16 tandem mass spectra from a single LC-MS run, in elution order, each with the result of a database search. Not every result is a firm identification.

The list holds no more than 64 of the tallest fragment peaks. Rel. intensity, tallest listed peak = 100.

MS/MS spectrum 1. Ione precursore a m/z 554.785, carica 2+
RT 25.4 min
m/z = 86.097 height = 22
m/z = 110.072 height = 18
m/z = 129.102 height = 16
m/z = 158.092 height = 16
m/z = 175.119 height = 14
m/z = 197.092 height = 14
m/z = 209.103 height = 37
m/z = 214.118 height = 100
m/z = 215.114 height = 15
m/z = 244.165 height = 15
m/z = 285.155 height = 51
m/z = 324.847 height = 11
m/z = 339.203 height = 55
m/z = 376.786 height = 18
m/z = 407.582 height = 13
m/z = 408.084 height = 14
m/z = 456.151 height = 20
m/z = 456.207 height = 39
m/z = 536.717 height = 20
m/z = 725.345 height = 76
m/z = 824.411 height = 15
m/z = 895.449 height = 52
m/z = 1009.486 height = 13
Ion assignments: 725.35 (y6) | 824.41 (y7 +V) | 895.45 (y8 +A) | 1009.49 (y9 +N) | 214.12 (b2 +VN) | 285.16 (b3 +A) | 129.10 (y1-H2O) | 197.09 (b2-NH3)
Ranking: {"VNAVDSTFQK": "very likely"}
Modified residues: none
Chemical formula: C48H77N13O17

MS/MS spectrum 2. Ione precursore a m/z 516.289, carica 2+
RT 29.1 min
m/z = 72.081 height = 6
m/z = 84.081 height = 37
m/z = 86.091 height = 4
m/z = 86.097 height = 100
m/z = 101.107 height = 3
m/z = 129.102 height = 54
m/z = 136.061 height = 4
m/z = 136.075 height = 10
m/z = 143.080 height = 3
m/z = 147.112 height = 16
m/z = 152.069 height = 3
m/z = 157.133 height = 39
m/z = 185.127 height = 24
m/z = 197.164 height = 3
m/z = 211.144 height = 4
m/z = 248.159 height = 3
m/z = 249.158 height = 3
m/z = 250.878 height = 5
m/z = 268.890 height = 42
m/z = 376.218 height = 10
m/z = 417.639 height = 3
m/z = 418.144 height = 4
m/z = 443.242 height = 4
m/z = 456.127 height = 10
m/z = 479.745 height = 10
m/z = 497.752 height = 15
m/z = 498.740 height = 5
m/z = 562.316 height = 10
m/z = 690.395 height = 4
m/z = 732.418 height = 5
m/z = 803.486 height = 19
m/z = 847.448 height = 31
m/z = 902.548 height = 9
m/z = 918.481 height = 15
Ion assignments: 147.11 (y1 +K) | 376.22 (y3 +TQ) | 562.32 (y5 +SV) | 732.42 (y7 +GL) | 847.45 (y8 +D) | 918.48 (y9 +A) | 185.13 (b2 +LA) | 129.10 (y1-H2O) | 157.13 (a2) | 72.08 (V immonium) | 84.08 (K-NH3 immonium) | 86.10 (L/I immonium) | 101.11 (K immonium)
Ranking: {"LADGLSVTQK": "near certain"}
Modified residues: none
Chemical formula: C44H78N12O16

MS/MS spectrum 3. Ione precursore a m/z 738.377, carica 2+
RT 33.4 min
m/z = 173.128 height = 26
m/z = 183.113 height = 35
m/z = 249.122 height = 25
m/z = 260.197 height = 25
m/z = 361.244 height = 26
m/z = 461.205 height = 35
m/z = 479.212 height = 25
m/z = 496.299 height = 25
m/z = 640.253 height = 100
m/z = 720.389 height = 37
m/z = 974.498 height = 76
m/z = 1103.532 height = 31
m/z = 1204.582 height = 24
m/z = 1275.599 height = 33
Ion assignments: 496.30 (y4) | 974.50 (y8) | 1103.53 (y9 +E) | 1204.58 (y10 +T) | 183.11 (b2-H2O) | 173.13 (a2) | 479.21 (internal SYDI)
Ranking: {"VTATESYDIHIAR": "very likely"}
Modified residues: none
Chemical formula: C64H102N18O22

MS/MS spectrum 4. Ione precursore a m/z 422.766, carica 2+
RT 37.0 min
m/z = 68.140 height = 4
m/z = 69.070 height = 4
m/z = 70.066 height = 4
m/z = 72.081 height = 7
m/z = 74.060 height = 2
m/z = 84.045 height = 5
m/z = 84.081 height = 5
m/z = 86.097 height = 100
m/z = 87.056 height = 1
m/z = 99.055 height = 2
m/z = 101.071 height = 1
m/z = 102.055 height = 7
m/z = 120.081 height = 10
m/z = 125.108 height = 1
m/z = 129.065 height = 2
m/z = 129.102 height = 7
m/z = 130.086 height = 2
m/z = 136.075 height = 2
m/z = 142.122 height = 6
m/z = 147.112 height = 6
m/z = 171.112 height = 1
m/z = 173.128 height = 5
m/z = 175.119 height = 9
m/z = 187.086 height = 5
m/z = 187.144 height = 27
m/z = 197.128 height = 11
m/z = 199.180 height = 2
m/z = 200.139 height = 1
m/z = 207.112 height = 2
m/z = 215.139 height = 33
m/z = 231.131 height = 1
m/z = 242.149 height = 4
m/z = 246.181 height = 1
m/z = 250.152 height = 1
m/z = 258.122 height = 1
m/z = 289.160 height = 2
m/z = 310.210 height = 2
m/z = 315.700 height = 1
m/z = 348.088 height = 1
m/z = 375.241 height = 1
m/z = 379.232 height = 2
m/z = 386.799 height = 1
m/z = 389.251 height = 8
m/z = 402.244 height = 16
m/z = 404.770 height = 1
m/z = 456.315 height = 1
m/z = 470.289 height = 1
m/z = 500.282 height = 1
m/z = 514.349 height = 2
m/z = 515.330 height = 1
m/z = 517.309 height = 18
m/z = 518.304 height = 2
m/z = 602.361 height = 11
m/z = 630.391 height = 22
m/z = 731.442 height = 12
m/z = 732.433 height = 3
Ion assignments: 175.12 (y1 +R) | 389.25 (y3 +LT) | 517.31 (y4 +Q) | 630.39 (y5 +I) | 315.70 (y5++) | 731.44 (y6 +T) | 215.14 (b2 +IT) | 500.28 (y4-NH3) | 250.15 (y4-H2O++) | 197.13 (b2-H2O) | 310.21 (b3-H2O) | 187.14 (a2) | 242.15 (internal IQ) | 74.06 (T immonium) | 84.05 (Q-NH3 immonium) | 86.10 (L/I immonium) | 101.07 (Q immonium)
Ranking: {"ITIQLTR": "very likely"}
Modified residues: none
Chemical formula: C37H69N11O11

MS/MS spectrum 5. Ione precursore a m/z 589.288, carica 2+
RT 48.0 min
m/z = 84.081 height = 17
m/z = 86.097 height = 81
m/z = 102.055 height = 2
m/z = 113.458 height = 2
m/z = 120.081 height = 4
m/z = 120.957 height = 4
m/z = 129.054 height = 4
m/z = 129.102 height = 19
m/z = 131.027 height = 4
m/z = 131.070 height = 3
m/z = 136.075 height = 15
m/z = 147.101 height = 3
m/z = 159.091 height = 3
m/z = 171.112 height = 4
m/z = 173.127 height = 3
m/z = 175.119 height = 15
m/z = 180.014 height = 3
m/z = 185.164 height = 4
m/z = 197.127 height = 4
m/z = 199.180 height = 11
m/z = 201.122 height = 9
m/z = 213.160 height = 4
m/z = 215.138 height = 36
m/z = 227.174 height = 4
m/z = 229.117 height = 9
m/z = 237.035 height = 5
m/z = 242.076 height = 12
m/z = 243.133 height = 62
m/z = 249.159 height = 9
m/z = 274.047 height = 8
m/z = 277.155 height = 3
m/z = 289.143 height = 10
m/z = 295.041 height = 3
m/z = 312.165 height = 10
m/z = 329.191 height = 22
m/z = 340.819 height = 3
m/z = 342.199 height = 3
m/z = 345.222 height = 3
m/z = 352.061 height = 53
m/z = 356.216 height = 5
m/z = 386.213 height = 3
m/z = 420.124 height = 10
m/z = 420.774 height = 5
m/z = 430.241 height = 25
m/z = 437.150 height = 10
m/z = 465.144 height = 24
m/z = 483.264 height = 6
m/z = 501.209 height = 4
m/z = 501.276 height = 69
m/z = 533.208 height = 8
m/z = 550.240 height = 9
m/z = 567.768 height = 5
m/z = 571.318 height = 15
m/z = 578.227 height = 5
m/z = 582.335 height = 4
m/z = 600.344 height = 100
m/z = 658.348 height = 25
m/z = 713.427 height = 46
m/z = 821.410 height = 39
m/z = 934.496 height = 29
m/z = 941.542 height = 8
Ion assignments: none made
Ranking: no peptide assigned

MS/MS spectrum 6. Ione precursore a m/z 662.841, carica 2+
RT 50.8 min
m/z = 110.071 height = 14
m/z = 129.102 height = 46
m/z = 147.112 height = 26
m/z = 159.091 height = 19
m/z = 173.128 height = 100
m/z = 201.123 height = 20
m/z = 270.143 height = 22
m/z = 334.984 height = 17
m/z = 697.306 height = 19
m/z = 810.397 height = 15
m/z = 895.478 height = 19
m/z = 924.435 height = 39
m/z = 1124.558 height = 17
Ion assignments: 147.11 (y1 +K) | 697.31 (y7) | 810.40 (y8 +L) | 924.44 (y9 +N) | 1124.56 (y11 +SL) | 201.12 (b2 +SL) | 129.10 (y1-H2O) | 270.14 (b3-H2O) | 173.13 (a2)
Ranking: {"SLSLNLGDYGSAK": "very likely"}
Modified residues: none
Chemical formula: C57H93N15O21

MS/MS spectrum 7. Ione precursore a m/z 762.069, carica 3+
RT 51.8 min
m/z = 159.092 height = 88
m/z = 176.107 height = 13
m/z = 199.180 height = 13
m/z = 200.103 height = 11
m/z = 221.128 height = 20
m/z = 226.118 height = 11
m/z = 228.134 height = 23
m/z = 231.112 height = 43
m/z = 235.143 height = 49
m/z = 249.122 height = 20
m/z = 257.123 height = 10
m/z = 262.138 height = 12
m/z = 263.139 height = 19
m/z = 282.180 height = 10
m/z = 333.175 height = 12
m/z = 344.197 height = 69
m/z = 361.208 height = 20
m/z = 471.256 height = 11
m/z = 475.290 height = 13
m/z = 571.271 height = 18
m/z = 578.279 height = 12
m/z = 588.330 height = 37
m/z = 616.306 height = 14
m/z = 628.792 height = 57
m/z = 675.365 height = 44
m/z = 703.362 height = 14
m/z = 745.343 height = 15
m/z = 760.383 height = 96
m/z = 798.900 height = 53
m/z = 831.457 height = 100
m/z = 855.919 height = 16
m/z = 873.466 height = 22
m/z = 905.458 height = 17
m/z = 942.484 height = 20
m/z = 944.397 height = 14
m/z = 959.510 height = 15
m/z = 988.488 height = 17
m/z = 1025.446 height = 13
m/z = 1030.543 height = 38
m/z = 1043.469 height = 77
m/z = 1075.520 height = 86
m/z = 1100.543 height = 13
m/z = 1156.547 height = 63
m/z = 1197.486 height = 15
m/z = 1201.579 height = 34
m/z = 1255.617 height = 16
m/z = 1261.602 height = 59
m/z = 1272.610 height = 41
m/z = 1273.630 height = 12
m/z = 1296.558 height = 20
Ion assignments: 262.14 (y2 +DK) | 333.18 (y3 +A) | 1100.54 (y10) | 1201.58 (y11 +T) | 1272.61 (y12 +A) | 798.90 (y15++ +PNI) | 855.92 (y16++ +N) | 905.46 (y17++ +V) | 249.12 (b2 +FT) | 475.29 (b4 +IL) | 231.11 (b2-H2O) | 344.20 (b3-H2O) | 221.13 (a2)
Ranking: {"FTILVNPNIATNQTSHSLADK": "very likely"}
Modified residues: none
Chemical formula: C100H162N28O33

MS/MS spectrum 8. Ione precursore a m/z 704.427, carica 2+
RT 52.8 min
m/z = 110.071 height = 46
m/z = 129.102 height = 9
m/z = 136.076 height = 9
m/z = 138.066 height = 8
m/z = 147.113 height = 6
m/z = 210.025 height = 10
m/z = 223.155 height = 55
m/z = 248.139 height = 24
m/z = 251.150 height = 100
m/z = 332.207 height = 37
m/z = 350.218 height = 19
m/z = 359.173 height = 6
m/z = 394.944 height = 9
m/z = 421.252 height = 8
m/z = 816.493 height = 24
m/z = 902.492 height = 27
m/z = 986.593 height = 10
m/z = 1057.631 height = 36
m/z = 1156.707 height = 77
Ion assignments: none made
Ranking: no reliable match

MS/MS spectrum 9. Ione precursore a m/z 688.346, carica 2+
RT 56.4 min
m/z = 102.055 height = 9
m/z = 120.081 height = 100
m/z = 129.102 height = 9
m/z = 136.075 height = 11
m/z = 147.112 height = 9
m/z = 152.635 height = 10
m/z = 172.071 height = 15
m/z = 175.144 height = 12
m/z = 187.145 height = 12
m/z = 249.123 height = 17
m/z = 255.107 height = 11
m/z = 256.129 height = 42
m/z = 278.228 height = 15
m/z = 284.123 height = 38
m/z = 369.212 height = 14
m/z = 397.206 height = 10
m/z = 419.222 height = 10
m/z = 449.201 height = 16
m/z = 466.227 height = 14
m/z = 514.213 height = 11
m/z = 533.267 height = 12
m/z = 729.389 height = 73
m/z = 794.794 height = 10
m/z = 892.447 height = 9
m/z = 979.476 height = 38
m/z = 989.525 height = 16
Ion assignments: none made
Ranking: no reliable match

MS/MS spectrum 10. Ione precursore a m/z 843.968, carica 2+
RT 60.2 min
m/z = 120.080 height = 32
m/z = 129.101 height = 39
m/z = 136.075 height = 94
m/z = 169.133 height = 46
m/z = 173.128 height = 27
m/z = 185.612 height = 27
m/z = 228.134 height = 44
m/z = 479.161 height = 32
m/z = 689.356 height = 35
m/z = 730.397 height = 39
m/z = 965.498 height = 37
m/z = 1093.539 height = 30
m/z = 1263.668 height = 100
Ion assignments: 689.36 (y6) | 965.50 (y8 +YL) | 1263.67 (y11 +GIQ) | 730.40 (y13++ +PV) | 228.13 (b2 +IN) | 136.08 (Y immonium)
Ranking: {"INPVGIQYLGESLQR": "very likely"}
Modified residues: none
Chemical formula: C75H123N21O23

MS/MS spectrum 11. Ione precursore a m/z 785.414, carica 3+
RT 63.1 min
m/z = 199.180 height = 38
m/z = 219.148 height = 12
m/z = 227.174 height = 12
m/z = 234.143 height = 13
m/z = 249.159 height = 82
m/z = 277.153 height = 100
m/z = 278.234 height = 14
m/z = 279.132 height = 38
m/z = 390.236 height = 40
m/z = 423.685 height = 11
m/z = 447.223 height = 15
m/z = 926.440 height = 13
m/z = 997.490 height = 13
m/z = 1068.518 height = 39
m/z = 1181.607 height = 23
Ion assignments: 234.14 (y2 +SK) | 997.49 (y8) | 1068.52 (y9 +A) | 1181.61 (y10 +I) | 926.44 (y16++) | 277.15 (b2 +YL) | 390.24 (b3 +L) | 249.16 (a2) | 199.18 (internal LL-CO) | 227.17 (internal LL)
Ranking: {"YLLIANNEELIAYDLKEDSK": "very likely"}
Modified residues: none
Chemical formula: C106H168N24O36

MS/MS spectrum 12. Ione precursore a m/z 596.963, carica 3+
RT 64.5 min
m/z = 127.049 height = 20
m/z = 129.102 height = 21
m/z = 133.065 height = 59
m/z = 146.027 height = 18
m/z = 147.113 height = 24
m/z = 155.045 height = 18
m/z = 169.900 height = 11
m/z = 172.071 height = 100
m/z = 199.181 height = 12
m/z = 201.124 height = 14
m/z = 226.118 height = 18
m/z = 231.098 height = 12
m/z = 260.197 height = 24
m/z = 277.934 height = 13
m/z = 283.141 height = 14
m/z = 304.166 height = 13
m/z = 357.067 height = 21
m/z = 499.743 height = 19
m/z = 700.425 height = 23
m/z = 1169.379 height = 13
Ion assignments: none made
Ranking: no confident match

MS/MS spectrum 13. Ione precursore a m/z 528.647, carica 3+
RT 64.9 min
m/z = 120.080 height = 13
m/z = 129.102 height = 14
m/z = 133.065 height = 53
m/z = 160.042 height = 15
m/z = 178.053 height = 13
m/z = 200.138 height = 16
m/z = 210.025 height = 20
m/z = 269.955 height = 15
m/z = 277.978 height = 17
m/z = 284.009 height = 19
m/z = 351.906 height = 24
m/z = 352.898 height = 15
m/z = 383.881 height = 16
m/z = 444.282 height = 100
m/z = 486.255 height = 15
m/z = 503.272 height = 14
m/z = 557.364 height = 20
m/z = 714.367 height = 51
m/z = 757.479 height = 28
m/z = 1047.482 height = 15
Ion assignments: 444.28 (y4) | 557.36 (y5 +L) | 757.48 (y7 +SL) | 486.26 (b4) | 714.37 (b6 +EV) | 129.10 (y1-H2O)
Ranking: {"LDKEEVLSLLPSLK": "very likely"}
Modified residues: none
Chemical formula: C72H126N16O23

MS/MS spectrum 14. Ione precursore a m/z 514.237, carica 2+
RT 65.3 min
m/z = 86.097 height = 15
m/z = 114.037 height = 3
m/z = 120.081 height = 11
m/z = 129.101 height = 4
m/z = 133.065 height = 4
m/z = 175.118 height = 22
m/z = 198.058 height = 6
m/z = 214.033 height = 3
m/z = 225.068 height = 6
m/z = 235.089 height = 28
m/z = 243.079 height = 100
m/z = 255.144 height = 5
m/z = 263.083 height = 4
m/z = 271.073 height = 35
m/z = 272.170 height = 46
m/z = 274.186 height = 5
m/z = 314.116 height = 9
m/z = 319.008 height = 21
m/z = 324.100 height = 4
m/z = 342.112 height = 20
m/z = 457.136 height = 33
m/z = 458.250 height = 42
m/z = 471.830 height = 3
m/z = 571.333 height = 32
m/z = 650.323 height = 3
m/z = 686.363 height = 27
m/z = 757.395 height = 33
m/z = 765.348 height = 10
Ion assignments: none made
Ranking: none found

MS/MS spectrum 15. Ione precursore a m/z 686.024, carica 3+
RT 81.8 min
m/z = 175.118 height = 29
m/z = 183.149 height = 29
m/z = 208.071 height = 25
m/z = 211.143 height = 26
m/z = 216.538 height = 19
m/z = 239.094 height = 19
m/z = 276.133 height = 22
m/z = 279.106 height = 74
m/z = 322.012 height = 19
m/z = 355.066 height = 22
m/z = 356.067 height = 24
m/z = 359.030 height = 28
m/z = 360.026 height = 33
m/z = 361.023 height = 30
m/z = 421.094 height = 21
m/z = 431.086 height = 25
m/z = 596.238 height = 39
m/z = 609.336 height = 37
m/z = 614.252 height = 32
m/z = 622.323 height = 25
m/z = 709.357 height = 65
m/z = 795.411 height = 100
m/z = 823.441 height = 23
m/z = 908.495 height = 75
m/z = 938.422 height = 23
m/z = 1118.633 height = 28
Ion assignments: 175.12 (y1 +R) | 609.34 (y5) | 795.41 (y6 +W) | 908.50 (y7 +I) | 1118.63 (y9 +PL) | 614.25 (b5) | 938.42 (b8 +PIN) | 596.24 (b5-H2O) | 183.15 (internal PI-CO) | 211.14 (internal PI)
Ranking: {"QQNQDPINPLIWFSISR": "very likely"}
Modified residues: none
Chemical formula: C93H142N26O27

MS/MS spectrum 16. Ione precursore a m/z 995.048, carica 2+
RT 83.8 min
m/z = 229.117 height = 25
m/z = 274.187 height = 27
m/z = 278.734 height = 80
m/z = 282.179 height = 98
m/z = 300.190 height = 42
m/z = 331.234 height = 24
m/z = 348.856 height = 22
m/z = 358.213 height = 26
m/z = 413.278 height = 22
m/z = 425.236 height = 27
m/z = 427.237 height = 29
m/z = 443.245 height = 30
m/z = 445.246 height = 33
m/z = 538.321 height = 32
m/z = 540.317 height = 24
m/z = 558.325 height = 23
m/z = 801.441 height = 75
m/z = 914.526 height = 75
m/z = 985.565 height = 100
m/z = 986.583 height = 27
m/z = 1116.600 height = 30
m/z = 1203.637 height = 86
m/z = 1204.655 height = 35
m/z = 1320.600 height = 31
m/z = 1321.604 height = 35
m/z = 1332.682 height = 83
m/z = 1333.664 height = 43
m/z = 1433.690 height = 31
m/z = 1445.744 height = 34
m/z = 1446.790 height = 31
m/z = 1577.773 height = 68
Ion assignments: 331.23 (y3 +ALK) | 801.44 (y7) | 914.53 (y8 +L) | 985.57 (y9 +A) | 1116.60 (y10 +M) | 1203.64 (y11 +S) | 1332.68 (y12 +E) | 1445.74 (y13 +L) | 300.19 (b3 +VSL) | 413.28 (b4 +L) | 282.18 (b3-H2O) | 358.21 (internal LLM) | 445.25 (internal SLLM)
Ranking: {"VSLLMLESMALNNELALK": "very likely"}
Modified residues: none
Chemical formula: C87H153N21O27S2

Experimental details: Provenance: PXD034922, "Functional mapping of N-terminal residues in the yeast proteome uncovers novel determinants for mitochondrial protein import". Organism(s): Saccharomyces cerevisiae. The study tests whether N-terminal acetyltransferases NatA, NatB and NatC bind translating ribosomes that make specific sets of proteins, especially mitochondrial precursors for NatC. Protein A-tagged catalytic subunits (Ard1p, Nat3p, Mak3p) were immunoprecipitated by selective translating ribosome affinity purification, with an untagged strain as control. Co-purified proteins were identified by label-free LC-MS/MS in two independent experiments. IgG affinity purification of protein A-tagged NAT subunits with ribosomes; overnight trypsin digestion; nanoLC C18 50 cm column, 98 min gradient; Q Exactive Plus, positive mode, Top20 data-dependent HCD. Sample conditions: strain: BY4741; material: cells; genotype: NAT3-protein A tagged; treatment: bait Nat3p (NatB); extract: IgG affinity purification of translating ribosomes (sel-TRAP). Enzymatic digestion was performed using trypsin. Precursor fragmentation: HCD.